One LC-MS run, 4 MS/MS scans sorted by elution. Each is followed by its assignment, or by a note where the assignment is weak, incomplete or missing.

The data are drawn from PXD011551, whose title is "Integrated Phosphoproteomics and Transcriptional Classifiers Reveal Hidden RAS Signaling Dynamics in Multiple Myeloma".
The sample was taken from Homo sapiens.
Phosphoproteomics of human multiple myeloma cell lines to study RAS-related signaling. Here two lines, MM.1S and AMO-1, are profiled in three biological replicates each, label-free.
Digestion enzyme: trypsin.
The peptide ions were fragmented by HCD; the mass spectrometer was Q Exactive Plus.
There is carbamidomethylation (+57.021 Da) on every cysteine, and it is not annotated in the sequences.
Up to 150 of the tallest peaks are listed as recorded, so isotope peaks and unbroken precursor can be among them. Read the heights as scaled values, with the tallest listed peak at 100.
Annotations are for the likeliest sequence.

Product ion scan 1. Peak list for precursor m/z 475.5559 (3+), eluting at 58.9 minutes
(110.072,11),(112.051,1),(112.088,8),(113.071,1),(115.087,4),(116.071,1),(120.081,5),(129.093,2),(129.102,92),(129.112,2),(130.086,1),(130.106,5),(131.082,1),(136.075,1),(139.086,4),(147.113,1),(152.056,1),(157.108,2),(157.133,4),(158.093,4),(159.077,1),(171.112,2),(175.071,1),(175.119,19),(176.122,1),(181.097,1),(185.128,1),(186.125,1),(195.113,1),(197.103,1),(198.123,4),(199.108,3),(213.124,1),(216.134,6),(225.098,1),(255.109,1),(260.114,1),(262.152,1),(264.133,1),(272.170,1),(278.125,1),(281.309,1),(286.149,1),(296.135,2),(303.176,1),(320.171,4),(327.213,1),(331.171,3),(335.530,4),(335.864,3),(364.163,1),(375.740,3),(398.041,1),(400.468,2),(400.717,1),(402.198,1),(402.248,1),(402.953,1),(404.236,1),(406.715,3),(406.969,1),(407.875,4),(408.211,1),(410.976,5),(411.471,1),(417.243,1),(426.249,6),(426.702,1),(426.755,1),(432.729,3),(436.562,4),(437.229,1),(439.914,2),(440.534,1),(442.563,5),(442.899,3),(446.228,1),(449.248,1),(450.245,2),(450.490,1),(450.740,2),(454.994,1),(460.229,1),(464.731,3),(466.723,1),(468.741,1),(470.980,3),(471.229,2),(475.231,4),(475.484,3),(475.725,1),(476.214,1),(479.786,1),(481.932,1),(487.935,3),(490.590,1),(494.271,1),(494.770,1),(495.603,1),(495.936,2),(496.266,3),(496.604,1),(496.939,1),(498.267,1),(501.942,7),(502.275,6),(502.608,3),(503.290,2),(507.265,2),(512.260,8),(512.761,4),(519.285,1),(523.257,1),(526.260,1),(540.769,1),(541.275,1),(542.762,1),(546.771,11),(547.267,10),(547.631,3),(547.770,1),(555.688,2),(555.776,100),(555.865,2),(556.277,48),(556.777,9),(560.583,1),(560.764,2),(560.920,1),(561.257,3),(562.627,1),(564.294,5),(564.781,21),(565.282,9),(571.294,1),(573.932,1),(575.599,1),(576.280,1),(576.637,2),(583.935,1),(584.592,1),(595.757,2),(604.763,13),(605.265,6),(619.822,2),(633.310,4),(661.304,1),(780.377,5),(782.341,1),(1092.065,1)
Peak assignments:
555.78 → y11-H3PO4++
556.28 → y11-H3PO4++ isotope
175.12 → y1+
604.76 → y11++
556.78 → y11-H3PO4++ 2nd isotope
512.26 → b10-H3PO4++
112.09 → imm R-NH3
605.27 → y11++ isotope
216.13 → b2+
564.29 → y6+
120.08 → imm F
442.56 → prec-H3PO4+++
780.38 → y8-H3PO4+
512.76 → b10-H3PO4++ isotope
633.31 → y7-H3PO4+
198.12 → b2-H2O+
158.09 → y1-NH3+
199.11 → b2-NH3+
331.17 → int(SSR)
442.90 → prec-H3PO4+++ isotope
595.76 → y11-H2O++
619.82 → y12-H3PO4++
450.25 → y4+
157.11 → y1-H2O+
129.11 → imm R
507.27 → y5+
576.28 → b12-H3PO4++
303.18 → y3+
176.12 → y1+ isotope
286.15 → y3-NH3+
175.07 → int(SS)
541.28 → b11-H3PO4++ isotope
468.74 → y9-H3PO4++
540.77 → b11-H3PO4++
Call: SKSSRFS[+79.9663]GGFGAR selected as M+1
Posterior probability: 0.90
Could also be: SKSS[+79.9663]RFSGGFGAR selected as M+1, probability 0.05

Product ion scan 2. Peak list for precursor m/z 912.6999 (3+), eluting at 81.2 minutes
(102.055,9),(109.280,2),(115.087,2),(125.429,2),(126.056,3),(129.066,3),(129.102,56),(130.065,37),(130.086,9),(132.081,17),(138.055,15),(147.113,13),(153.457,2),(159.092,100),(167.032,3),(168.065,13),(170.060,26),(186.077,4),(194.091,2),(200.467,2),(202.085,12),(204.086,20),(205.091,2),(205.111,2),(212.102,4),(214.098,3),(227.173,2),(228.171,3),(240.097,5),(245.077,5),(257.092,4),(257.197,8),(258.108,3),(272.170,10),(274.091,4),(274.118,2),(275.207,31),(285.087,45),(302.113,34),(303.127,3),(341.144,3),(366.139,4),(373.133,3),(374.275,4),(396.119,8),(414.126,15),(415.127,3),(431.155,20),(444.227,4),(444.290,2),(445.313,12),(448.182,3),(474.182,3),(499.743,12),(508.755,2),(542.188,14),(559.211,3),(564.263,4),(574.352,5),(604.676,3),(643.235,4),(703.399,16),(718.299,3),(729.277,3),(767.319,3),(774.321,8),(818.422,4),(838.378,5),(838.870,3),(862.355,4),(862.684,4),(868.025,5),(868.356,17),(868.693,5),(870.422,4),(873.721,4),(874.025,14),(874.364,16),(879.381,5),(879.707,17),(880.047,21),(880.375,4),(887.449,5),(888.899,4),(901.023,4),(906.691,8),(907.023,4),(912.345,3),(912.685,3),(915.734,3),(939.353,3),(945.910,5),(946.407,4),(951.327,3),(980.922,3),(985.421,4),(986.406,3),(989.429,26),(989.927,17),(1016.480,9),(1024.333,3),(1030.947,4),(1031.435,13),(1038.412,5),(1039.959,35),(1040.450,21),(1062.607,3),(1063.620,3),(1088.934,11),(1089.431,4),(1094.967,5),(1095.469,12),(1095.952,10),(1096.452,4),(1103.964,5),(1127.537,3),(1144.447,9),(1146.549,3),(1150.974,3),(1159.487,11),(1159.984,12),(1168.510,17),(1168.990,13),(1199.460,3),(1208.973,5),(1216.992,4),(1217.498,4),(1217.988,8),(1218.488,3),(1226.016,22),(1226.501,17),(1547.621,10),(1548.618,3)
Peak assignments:
159.09 → imm W
129.10 → y1-H2O+
1039.96 → y19-H3PO4++
302.11 → b2+
275.21 → y2+
989.43 → y18-H3PO4++
1226.02 → y22-H3PO4++
880.05 → prec-H3PO4+++ isotope
431.16 → b3+
989.93 → y18-H3PO4++ isotope
1168.51 → y21-H3PO4++
879.71 → prec-H3PO4+++
703.40 → y6+
542.19 → b4-NH3+
147.11 → y1+
445.31 → y4+
1088.93 → y19++
1547.62 → y14-H3PO4+
102.06 → imm E
130.09 → y1-NH3+
1016.48 → y9-H3PO4+
1144.45 → y20-NH3++
906.69 → prec-NH3+++
257.20 → y2-H2O+
774.32 → y14-H3PO4++
240.10 → int(EQ-H2O)
887.45 → y8-H3PO4+
574.35 → y5+
1038.41 → y18++
1208.97 → y21-NH3++
945.91 → y17-H3PO4++
245.08 → int(DE)
880.38 → prec-H3PO4+++ 2nd isotope
374.28 → y3+
985.42 → y8+
888.90 → y16-H3PO4++
818.42 → y7+
444.23 → y8-H3PO4++
1089.43 → y19++ isotope
643.24 → b5-NH3+
907.02 → prec-NH3+++ isotope
946.41 → y17-H3PO4++ isotope
258.11 → int(EQ)
373.13 → int(DEQ)
729.28 → b6-H2O+
474.18 → int(DEQT)
1548.62 → y14-H3PO4+ isotope
228.17 → int(VK)
559.21 → b4+
303.13 → int(TSN)
274.12 → a2+
Call: WDEQTSNTKGDDDEES[+79.9663]DEEAVKK selected as M+1
Posterior probability: 0.99

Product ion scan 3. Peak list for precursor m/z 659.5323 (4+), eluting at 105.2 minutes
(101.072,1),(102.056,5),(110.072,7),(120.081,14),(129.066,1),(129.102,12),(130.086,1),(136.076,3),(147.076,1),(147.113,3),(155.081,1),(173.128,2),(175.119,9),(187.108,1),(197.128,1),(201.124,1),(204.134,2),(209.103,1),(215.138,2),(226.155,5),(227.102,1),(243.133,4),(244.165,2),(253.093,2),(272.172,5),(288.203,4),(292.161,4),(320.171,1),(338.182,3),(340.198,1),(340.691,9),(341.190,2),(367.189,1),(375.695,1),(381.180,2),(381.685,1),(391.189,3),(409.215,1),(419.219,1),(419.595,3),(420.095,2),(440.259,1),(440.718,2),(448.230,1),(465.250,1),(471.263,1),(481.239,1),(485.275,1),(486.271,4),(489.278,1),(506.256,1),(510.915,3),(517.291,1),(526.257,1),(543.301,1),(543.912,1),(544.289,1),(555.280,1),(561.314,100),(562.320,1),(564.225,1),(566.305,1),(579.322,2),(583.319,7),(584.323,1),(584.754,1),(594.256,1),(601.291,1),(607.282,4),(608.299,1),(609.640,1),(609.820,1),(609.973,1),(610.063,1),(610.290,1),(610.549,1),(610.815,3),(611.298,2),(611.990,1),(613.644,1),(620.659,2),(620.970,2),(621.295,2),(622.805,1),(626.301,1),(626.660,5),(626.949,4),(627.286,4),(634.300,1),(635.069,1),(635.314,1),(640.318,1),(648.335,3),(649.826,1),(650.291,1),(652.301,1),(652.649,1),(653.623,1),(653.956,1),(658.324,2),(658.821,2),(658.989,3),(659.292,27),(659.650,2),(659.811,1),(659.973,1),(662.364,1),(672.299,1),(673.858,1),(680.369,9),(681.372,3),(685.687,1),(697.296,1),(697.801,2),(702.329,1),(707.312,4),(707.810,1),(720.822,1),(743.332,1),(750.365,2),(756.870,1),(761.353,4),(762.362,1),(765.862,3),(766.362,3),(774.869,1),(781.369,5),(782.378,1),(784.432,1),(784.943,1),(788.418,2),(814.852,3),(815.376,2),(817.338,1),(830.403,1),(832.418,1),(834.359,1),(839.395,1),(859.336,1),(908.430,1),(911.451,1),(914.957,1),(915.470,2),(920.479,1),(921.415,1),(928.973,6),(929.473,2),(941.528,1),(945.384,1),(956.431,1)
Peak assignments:
120.08 → imm F
129.10 → y1-H2O+
110.07 → imm H
102.06 → imm E
781.37 → y7+
607.28 → b6-H3PO4+
707.31 → y12++
761.35 → b8-H3PO4+
338.18 → b3+
147.11 → y1+
765.86 → y14-H3PO4++
766.36 → y14-H3PO4++ isotope
814.85 → y14++
391.19 → y7++
136.08 → imm Y
381.18 → b8-H3PO4++
173.13 → a2+
204.13 → y2+
859.34 → b8+
782.38 → y7+ isotope
555.28 → y5+
187.11 → y2-NH3+
101.07 → imm Q
320.17 → b3-H2O+
622.81 → y11-H3PO4++
762.36 → b8-H3PO4+ isotope
409.22 → b4+
201.12 → b2+
908.43 → b9-H3PO4+
707.81 → y12++ isotope
381.69 → b8-H3PO4++ isotope
839.40 → y15-H3PO4++
956.43 → y17-H2O++
130.09 → y1-NH3+
Call: SLHAES[+79.9663]PGFSQASRHT[+79.9663]PETSYGK selected as M+1
Posterior probability: 0.60
Could also be: SLHAES[+79.9663]PGFSQAS[+79.9663]RHTPETSYGK selected as M+1, probability 0.25

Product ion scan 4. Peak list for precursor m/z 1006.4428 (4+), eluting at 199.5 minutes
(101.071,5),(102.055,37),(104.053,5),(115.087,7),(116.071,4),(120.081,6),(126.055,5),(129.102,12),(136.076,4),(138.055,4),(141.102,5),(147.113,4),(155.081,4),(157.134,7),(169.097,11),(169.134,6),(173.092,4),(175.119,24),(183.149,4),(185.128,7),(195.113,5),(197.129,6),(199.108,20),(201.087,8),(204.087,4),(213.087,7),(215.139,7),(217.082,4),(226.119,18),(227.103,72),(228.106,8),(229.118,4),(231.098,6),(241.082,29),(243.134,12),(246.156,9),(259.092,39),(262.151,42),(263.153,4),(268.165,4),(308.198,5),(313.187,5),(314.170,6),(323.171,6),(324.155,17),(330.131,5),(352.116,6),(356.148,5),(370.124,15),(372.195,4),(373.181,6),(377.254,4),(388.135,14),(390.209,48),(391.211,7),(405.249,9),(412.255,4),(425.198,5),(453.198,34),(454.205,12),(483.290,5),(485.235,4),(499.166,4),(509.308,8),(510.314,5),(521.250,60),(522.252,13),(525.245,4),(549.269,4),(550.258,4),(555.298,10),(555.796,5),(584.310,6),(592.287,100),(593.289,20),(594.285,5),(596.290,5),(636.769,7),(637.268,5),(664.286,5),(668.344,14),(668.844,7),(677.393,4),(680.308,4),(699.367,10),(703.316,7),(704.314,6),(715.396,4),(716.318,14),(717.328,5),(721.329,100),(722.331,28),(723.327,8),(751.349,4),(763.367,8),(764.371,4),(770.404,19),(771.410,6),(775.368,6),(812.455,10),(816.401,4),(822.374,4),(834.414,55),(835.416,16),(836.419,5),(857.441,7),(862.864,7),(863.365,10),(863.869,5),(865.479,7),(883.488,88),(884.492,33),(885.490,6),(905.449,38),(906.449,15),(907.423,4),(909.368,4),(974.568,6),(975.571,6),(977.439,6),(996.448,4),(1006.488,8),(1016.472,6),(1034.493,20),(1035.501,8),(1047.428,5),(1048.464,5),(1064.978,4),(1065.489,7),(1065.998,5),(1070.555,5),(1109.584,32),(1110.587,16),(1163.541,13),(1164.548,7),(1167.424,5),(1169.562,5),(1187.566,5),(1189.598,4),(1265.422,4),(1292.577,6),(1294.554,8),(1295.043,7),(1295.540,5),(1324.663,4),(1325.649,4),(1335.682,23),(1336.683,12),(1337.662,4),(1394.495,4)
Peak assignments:
592.29 → y5+
721.33 → y6+
883.49 → b9+
227.10 → int(PE)
521.25 → y4+
834.41 → y7+
390.21 → y3+
262.15 → y2+
259.09 → int(EE)
905.45 → y8+
102.06 → imm E
453.20 → int(PEPE)
884.49 → b9+ isotope
1109.58 → b11+
241.08 → int(EE-H2O)
722.33 → y6+ isotope
175.12 → y1+
1335.68 → b13+
1034.49 → y9+
593.29 → y5+ isotope
199.11 → int(PE-CO)
770.40 → b8+
226.12 → int(PGA)
324.16 → int(PEP)
835.42 → y7+ isotope
1110.59 → b11+ isotope
906.45 → y8+ isotope
370.12 → int(EEE-H2O)
388.14 → int(EEE)
668.34 → b13++
1163.54 → y10+
522.25 → y4+ isotope
243.13 → int(LE)
454.21 → int(PEPE) isotope
1336.68 → b13+ isotope
169.10 → b2+
699.37 → b7+
555.30 → b11++
1035.50 → y9+ isotope
201.09 → int(EA)
228.11 → int(PE) isotope
865.48 → b9-H2O+
185.13 → int(AL)
703.32 → y6-H2O+
1164.55 → y10+ isotope
215.14 → int(LE-CO)
157.13 → int(AL-CO)
668.84 → b13++ isotope
391.21 → y3+ isotope
231.10 → int(EE-CO)
323.17 → int(PPGA)
704.31 → y6-H2O+ isotope
1292.58 → y11+
885.49 → b9+ 2nd isotope
771.41 → b8+ isotope
314.17 → int(EAL)
373.18 → y3-NH3+
313.19 → int(PSK)
101.07 → imm Q
330.13 → int(EEA)
483.29 → b5+
195.11 → int(PP)
141.10 → a2+
555.80 → b11++ isotope
356.15 → int(EPE)
836.42 → y7+ 2nd isotope
104.05 → imm M
525.25 → int(PPGAMA)
217.08 → int(TD)
155.08 → int(PG)
372.20 → y3-H2O+
549.27 → int(PEPPGA)
412.26 → int(PSKV)
816.40 → y7-H2O+
263.15 → y2+ isotope
173.09 → int(EA-CO)
Call: APSKVTDALPEPEPPGAMAAS[+79.9663]EDEEEEEEALEAMQSR selected as M+2
Posterior probability: 0.99